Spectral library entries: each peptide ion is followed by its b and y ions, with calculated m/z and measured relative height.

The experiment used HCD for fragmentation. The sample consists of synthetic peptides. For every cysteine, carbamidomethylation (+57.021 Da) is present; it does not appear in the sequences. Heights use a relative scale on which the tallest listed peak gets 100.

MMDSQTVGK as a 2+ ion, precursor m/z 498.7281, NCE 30
147.113; 4% y1
204.134; 15% y2
263.088; 13% b2
303.203; 10% y3
378.115; 4% b3
404.250; 9% y4
433.208; 2% y8^2
532.309; 4% y5
619.341; 22% y6
734.368; 100% y7
865.408; 57% y8

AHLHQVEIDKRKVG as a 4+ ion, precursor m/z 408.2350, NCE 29
175.108; 2% y2
209.103; 18% b2
230.127; 5% b4^2
294.156; 12% b5^2
294.203; 100% y5^2
303.203; 2% y3
322.187; 8% b3
343.690; 6% b6^2
351.716; 3% y6^2
436.918; 9% y11^3
459.246; 11% b4
459.304; 2% y4
472.780; 15% y8^2
474.612; 12% y12^3
520.299; 10% y13^3
522.314; 9% y9^2
586.343; 8% y10^2
587.305; 5% b5
587.399; 5% y5
654.873; 3% y11^2
686.373; 3% b6
702.426; 5% y6
815.416; 4% b7
944.552; 3% y8

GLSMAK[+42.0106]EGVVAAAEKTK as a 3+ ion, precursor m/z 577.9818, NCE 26
147.113; 5% y1
171.113; 16% b2
248.160; 1% y2
258.145; 10% b3
324.190; 1% y6^2
359.708; 4% y7^2
409.243; 2% y8^2
460.222; 2% b5
487.287; 2% y10^2
505.298; 2% y4
551.809; 8% y11^2
576.335; 6% y5
636.862; 18% y12^2
647.372; 11% y6
672.380; 63% y13^2
718.409; 15% y7
737.900; 24% y14^2
781.416; 100% y15^2
817.478; 10% y8
915.460; 2% b9
973.568; 8% y10
1102.610; 7% y11

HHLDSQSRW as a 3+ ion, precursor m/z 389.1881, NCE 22
194.608; 2% b3^2
205.097; 4% y1
224.619; 2% y3^2
252.122; 94% b4^2
275.125; 40% b2
288.648; 4% y4^2
295.638; 28% b5^2
332.164; 8% y5^2
359.667; 10% b6^2
361.198; 6% y2
388.209; 12% b3
389.678; 2% y6^2
446.220; 1% y7^2
448.230; 100% y3
481.234; 9% b8^2
503.236; 30% b4
514.749; 1% y8^2
576.289; 27% y4
590.268; 11% b5
663.321; 34% y5
718.327; 1% b6
778.348; 8% y6

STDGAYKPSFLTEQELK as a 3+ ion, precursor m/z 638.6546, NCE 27
147.113; 6% y1
189.087; 40% b2
260.197; 9% y2
304.114; 5% b3
361.135; 3% b4
374.198; 5% y6^2
389.239; 2% y3
430.740; 3% y7^2
432.173; 3% b5
517.298; 7% y4
595.236; 2% b6
596.316; 8% y10^2
646.341; 13% y5
660.364; 12% y11^2
723.331; 1% b7
741.896; 11% y12^2
747.388; 44% y6
777.414; 6% y13^2
805.925; 44% y14^2
860.472; 12% y7
863.438; 100% y15^2
907.416; 3% b9
913.962; 3% y16^2
1007.541; 3% y8
1054.484; 10% b10
1094.573; 3% y9
1167.568; 3% b11
1191.626; 44% y10
1319.721; 2% y11

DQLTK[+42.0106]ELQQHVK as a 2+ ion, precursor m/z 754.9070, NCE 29
147.113; 12% y1
244.093; 100% b2
246.181; 11% y2
357.177; 22% b3
383.240; 19% y3
458.225; 11% b4
511.299; 13% y4
526.298; 12% y8^2
576.822; 27% y9^2
628.330; 4% b5
633.364; 27% y10^2
639.357; 20% y5
697.394; 5% y11^2
752.441; 29% y6
757.373; 7% b6
870.457; 4% b7
881.484; 50% y7
1051.589; 48% y8
1152.637; 72% y9
1263.633; 4% b10
1265.721; 28% y10
1362.701; 5% b11

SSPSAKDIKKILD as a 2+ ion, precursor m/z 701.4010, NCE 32
134.045; 4% y1
175.071; 12% b2
247.129; 18% y2
272.124; 5% b3
359.156; 5% b4
488.308; 15% y4
521.798; 17% b10^2
565.843; 6% y10^2
578.340; 42% b11^2
614.369; 100% y11^2
616.403; 8% y5
634.882; 50% b12^2
657.885; 11% y12^2
673.315; 8% b7
729.487; 6% y6
786.399; 11% b8
844.514; 9% y7
914.494; 9% b9
972.609; 12% y8
1042.589; 8% b10
1043.646; 8% y9
1130.678; 7% y10
1155.673; 5% b11
1227.731; 6% y11

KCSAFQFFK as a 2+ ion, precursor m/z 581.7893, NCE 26
147.113; 20% y1
289.133; 15% b2
294.181; 22% y2
361.668; 5% b6^2
376.165; 3% b3
435.202; 4% b7^2
441.250; 13% y3
447.202; 3% b4
508.737; 2% b8^2
517.742; 10% y8^2
569.308; 6% y4
594.270; 6% b5
716.377; 10% y5
722.329; 13% b6
787.414; 11% y6
869.397; 23% b7
874.446; 60% y7
1016.466; 18% b8
1034.476; 100% y8

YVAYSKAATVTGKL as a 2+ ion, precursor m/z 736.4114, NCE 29
132.102; 1% y1
260.197; 27% y2
263.139; 100% b2
317.218; 31% y3
334.176; 75% b3
418.266; 34% y4
444.779; 2% y9^2
488.295; 6% y10^2
497.239; 8% b4
517.334; 9% y5
569.827; 20% y11^2
578.306; 1% b11^2
584.271; 6% b5
605.346; 82% y12^2
618.382; 14% y6
654.880; 18% y13^2
670.864; 6% b13^2
689.419; 15% y7
712.366; 6% b6
760.456; 28% y8
783.404; 10% b7
854.441; 9% b8
888.551; 17% y9
955.488; 7% b9
975.583; 40% y10
1054.557; 12% b10
1138.647; 27% y11
1155.604; 9% b11
1209.684; 50% y12
1212.626; 8% b12
1308.752; 2% y13

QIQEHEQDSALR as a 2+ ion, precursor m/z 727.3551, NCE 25
175.119; 33% y1
242.150; 33% b2
370.208; 22% b3
446.272; 100% y4
478.233; 22% y8^2
499.251; 11% b4
561.299; 22% y5
606.784; 89% y10^2
636.310; 11% b5
663.326; 33% y11^2
689.358; 44% y6
765.353; 11% b6
818.400; 67% y7
955.459; 78% y8
1008.438; 44% b8
1084.502; 56% y9
1212.560; 67% y10